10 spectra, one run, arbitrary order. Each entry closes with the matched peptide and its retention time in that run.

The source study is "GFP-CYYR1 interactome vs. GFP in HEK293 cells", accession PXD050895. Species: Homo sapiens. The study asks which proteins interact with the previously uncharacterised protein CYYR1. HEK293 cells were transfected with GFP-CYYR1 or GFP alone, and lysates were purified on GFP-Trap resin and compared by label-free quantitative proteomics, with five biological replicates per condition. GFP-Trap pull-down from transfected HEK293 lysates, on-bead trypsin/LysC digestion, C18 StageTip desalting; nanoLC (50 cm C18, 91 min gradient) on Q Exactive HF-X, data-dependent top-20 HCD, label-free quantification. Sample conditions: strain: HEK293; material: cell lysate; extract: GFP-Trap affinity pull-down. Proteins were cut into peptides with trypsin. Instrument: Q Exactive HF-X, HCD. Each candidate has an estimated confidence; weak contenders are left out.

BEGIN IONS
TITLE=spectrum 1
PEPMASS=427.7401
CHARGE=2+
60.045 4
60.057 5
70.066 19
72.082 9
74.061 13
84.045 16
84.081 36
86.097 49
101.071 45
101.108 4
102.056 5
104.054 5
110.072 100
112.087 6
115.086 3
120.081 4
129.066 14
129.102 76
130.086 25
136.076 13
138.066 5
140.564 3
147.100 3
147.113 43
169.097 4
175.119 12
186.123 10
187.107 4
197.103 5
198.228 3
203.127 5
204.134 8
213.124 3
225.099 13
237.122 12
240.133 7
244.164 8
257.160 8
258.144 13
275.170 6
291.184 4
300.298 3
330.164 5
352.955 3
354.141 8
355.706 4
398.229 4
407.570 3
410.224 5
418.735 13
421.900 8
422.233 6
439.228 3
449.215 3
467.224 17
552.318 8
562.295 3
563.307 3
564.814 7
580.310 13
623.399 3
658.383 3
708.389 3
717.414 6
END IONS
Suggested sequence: HSELLQK
Match probability: 99%
Fragment matches:
60.045 → immonium S
84.045 → immonium E-H2O
84.081 → immonium K-NH3
86.097 → immonium L/I
101.071 → immonium Q
101.108 → immonium K
102.056 → immonium E
110.072 → immonium H
129.102 → y1-H2O
130.086 → y1-NH3
147.113 → y1
197.103 → a2
225.099 → b2
257.160 → y2-H2O
258.144 → y2-NH3
275.170 → y2
330.164 → internal SEL
354.141 → b3
418.735 → precursor-H2O(2+)
439.228 → a4
449.215 → b4-H2O
467.224 → b4
562.295 → b5-H2O
580.310 → b5
717.414 → y6
RT: 19.8 min

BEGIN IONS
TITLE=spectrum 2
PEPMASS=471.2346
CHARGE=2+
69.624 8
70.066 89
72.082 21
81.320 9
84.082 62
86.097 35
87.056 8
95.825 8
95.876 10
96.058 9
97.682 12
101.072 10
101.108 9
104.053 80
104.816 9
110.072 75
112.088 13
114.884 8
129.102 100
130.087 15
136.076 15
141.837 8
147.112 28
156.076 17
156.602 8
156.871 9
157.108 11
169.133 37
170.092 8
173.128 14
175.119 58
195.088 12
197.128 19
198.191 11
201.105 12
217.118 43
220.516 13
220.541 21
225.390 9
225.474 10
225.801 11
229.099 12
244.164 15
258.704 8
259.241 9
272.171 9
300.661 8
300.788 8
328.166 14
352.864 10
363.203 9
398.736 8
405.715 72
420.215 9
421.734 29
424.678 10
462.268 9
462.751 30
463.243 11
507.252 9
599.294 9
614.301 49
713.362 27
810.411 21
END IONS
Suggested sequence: MPVSSQHR
Match probability: 95%
Fragment matches:
70.066 → immonium P
72.082 → immonium V
101.072 → immonium Q
104.053 → immonium M
110.072 → immonium H
112.088 → immonium R-NH3
157.108 → y1-H2O
175.119 → y1
201.105 → a2
229.099 → b2
328.166 → b3
405.715 → y7(2+)
614.301 → y5
713.362 → y6
810.411 → y7
RT: 16.1 min

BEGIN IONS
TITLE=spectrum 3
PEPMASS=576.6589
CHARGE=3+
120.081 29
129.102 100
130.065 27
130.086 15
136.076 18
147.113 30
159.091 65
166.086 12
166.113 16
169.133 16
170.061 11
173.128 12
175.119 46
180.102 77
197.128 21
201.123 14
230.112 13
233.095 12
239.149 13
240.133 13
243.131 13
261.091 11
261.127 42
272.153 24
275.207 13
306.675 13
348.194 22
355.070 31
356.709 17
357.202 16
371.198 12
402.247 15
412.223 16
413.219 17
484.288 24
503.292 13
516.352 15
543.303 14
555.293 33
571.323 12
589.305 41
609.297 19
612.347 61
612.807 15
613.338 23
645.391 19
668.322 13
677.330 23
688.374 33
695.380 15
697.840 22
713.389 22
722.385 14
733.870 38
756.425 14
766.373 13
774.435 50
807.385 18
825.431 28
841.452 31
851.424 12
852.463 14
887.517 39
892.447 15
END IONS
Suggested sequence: VRDLQTQLEELQKK
Match probability: 99%
Fragment matches:
120.081 → b2-NH3(2+)
129.102 → y1-H2O
130.086 → y1-NH3
147.113 → y1
239.149 → b2-NH3
275.207 → y2
306.675 → b5(2+)
348.194 → b6-H2O(2+)
357.202 → b6(2+)
371.198 → b3
412.223 → b7-H2O(2+)
484.288 → b4
516.352 → y4
612.347 → b5
645.391 → y5
695.380 → b6-H2O
713.389 → b6
756.425 → y6-H2O
774.435 → y6
841.452 → b7
887.517 → y7
RT: 43.4 min

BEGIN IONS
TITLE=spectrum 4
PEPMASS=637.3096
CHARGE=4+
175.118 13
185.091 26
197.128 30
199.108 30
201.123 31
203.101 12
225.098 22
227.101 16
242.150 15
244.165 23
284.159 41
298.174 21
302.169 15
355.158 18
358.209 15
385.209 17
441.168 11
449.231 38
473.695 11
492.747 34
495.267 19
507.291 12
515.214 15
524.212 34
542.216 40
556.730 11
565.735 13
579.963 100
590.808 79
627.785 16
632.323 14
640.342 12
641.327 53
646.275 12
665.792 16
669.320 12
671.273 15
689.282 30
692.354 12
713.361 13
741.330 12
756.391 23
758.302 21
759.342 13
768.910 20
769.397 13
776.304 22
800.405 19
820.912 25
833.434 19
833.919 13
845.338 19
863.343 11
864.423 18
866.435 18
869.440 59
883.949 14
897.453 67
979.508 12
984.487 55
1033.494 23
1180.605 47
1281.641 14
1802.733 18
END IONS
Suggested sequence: HSSETFSSTTTVTPVSPSFAHNPK
Match probability: 99%
Fragment matches:
185.091 → internal SP
197.128 → internal PV
199.108 → internal TP
201.123 → internal TV
203.101 → internal TT
225.098 → b2
244.165 → y2
284.159 → internal PVS
298.174 → internal VTP
302.169 → internal TTV
358.209 → y3
385.209 → internal TPVS
441.168 → b4
449.231 → y8(2+)
473.695 → b9-H2O(2+)
492.747 → y9(2+)
495.267 → y4
524.212 → b5-H2O
542.216 → b5
590.808 → y11(2+)
632.323 → y12-H2O(2+)
641.327 → y12(2+)
671.273 → b6-H2O
689.282 → b6
713.361 → y6
758.302 → b7-H2O
800.405 → y7
833.434 → y16-H2O(2+)
833.919 → y16-NH3(2+)
845.338 → b8-H2O
863.343 → b8
897.453 → y8
984.487 → y9
1180.605 → y11
1281.641 → y12
RT: 44.4 min

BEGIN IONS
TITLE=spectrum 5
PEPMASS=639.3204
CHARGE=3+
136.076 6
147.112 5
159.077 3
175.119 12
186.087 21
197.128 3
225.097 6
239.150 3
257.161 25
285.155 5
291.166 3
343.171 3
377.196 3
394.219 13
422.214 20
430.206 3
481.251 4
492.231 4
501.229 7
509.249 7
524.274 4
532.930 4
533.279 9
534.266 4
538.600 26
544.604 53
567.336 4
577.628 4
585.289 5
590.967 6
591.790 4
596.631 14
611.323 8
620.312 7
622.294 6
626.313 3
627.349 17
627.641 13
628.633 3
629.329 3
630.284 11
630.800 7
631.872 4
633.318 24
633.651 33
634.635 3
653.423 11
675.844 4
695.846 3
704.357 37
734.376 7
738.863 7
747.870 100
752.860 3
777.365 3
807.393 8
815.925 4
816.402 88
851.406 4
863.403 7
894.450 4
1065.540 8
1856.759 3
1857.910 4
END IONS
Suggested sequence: GAGVHSGERPPHSLSSNAR
Match probability: 99%
Fragment matches:
175.119 → y1
186.087 → b3
225.097 → internal HS
257.161 → a4
285.155 → b4
343.171 → y3-NH3
394.219 → a5
422.214 → b5
430.206 → y4-NH3
481.251 → a6
509.249 → b6
524.274 → y10-H2O(2+)
533.279 → y10(2+)
534.266 → y5
577.628 → y16(3+)
591.790 → b12(2+)
596.631 → y17(3+)
611.323 → y11(2+)
620.312 → y18(3+)
629.329 → y6-H2O
633.318 → precursor-H2O(3+)
633.651 → precursor-NH3(3+)
675.844 → y12(2+)
695.846 → y13-NH3(2+)
704.357 → y13(2+)
734.376 → y7
738.863 → y14-H2O(2+)
747.870 → y14(2+)
807.393 → y15-H2O(2+)
816.402 → y15(2+)
851.406 → b9
894.450 → y17(2+)
1065.540 → y10
RT: 19.6 min

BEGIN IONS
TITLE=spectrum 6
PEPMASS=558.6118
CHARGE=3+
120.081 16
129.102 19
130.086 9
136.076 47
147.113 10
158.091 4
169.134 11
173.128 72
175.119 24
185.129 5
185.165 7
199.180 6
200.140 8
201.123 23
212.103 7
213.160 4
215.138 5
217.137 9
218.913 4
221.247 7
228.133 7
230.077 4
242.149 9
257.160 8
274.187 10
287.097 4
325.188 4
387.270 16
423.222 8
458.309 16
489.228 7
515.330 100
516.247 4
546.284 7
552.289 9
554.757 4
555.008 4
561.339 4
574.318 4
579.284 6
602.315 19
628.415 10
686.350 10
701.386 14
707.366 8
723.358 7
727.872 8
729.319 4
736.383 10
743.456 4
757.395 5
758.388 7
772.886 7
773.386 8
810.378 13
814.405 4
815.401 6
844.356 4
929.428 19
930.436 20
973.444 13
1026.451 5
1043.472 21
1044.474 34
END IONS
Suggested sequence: KSSGEIVYCGQVFEK
Match probability: 99%
Fragment matches:
120.081 → immonium F
129.102 → y1-H2O
130.086 → y1-NH3
136.076 → immonium Y
147.113 → y1
423.222 → y3
489.228 → b5
574.318 → a6
602.315 → b6
701.386 → b7
707.366 → y6
810.378 → y7
973.444 → y8
RT: 49.0 min

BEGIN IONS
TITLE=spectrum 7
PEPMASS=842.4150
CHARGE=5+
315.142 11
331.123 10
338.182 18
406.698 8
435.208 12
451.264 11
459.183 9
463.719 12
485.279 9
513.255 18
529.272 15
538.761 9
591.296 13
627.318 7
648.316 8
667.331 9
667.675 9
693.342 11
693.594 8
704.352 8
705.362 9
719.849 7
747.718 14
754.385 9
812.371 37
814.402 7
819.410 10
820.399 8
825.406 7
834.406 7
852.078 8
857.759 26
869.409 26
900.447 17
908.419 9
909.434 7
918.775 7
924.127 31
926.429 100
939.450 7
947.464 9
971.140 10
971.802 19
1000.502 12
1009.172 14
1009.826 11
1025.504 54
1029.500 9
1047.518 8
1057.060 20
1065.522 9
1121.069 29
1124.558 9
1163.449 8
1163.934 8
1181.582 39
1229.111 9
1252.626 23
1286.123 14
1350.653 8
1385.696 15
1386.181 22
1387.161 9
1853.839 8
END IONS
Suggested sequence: LSHILEMDHFALVVHEQIQSQDQAWAGVVGGPADHSTGK
Match probability: 99%
Fragment matches:
315.142 → internal WAG
331.123 → internal SQD
338.182 → b3
406.698 → y8(2+)
435.208 → y9(2+)
451.264 → b4
459.183 → internal QSQD
463.719 → y10(2+)
513.255 → y11(2+)
529.272 → y5
538.761 → b9(2+)
591.296 → y13(2+)
667.331 → b17(3+)
704.352 → b12(2+)
719.849 → y15(2+)
747.718 → b19(3+)
819.410 → y17(2+)
857.759 → b22(3+)
869.409 → y9
900.447 → b23(3+)
908.419 → y10-H2O
924.127 → b24(3+)
926.429 → y10
939.450 → b8
1000.502 → b17(2+)
1009.826 → b26(3+)
1025.504 → y11
1057.060 → b18(2+)
1121.069 → b19(2+)
1124.558 → y12
1181.582 → y13
1252.626 → y14
1286.123 → b22(2+)
1385.696 → b24(2+)
RT: 77.9 min

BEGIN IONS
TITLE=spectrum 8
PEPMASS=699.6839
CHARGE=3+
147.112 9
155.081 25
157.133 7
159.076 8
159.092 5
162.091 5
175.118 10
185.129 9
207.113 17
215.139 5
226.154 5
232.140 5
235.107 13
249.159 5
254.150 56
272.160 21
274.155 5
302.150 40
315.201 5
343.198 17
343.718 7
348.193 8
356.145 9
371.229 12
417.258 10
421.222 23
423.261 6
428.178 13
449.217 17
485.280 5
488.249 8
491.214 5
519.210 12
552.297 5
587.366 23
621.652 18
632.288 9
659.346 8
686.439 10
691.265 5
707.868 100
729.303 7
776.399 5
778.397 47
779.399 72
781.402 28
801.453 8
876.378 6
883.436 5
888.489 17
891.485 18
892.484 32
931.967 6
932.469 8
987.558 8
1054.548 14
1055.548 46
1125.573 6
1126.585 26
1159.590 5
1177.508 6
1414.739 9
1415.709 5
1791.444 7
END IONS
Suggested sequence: FSPGFFPGTGDVSDVGLGKGR
Match probability: 99%
Fragment matches:
175.118 → y1
207.113 → a2
232.140 → y2
235.107 → b2
302.150 → internal PGF
343.718 → y7(2+)
417.258 → y4
428.178 → internal PGTGD
449.217 → internal PGFF
485.280 → y10-H2O(2+)
587.366 → y6
621.652 → y19(3+)
659.346 → y14(2+)
686.439 → y7
707.868 → y15(2+)
781.402 → y16(2+)
801.453 → y8
883.436 → y18(2+)
888.489 → y9
931.967 → y19(2+)
932.469 → y19(2+) iso1
987.558 → y10
1159.590 → y12
1414.739 → y15
Likely also present: GTLAYLPEEYIK (2+), giving y1 147.112, b2 159.076, b3 272.160, b4 343.198, y3 423.261, y6 778.397, y7 891.485, y8 1054.548
RT: 69.9 min

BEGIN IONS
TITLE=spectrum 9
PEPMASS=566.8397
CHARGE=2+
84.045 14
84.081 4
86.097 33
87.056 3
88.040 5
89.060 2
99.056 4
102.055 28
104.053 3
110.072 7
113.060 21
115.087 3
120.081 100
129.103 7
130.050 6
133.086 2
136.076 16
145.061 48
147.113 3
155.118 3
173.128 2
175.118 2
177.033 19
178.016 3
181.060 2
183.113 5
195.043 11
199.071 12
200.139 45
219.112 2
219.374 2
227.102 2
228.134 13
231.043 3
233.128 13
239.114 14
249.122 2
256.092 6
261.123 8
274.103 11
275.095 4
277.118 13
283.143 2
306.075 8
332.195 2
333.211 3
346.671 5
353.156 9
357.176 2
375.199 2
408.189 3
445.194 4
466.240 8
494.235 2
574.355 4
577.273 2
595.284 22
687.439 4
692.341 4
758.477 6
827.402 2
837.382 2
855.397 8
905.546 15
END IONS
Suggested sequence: NIFAILQSVK
Match probability: 99%
Fragment matches:
84.045 → immonium Q-NH3
84.081 → immonium K-NH3
86.097 → immonium L/I
87.056 → a1
120.081 → immonium F
129.103 → y1-H2O
147.113 → y1
200.139 → a2
228.134 → b2
332.195 → internal IFA
333.211 → y3
375.199 → b3
574.355 → y5
687.439 → y6
758.477 → y7
905.546 → y8
RT: 82.0 min

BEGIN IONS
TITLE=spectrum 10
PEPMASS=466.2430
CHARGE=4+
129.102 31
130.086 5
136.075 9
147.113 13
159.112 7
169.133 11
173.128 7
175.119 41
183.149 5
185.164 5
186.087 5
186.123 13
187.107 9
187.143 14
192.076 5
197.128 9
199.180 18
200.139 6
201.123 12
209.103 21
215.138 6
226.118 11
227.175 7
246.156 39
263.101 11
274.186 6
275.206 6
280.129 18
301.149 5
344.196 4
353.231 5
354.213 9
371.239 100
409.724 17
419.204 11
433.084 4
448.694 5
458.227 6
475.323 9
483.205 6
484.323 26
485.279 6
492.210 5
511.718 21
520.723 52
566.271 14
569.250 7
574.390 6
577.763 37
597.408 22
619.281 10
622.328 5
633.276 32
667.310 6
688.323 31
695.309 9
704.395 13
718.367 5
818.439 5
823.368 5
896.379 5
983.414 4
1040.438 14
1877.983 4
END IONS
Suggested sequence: AHDERSEASGPQLLPVR
Match probability: 99%
Fragment matches:
169.133 → internal PV-CO
175.119 → y1
186.123 → y3(2+)
197.128 → internal PV
199.180 → internal LL-CO
209.103 → b2
226.118 → internal PQ
227.175 → internal LL
274.186 → y2
353.231 → y3-H2O
354.213 → y3-NH3
371.239 → y3
448.694 → b8(2+)
483.205 → b9-H2O(2+)
484.323 → y4
492.210 → b9(2+)
511.718 → b10-H2O(2+)
520.723 → b10(2+)
569.250 → b11(2+)
597.408 → y5
633.276 → b12(2+)
896.379 → b8
983.414 → b9
1040.438 → b10
RT: 38.0 min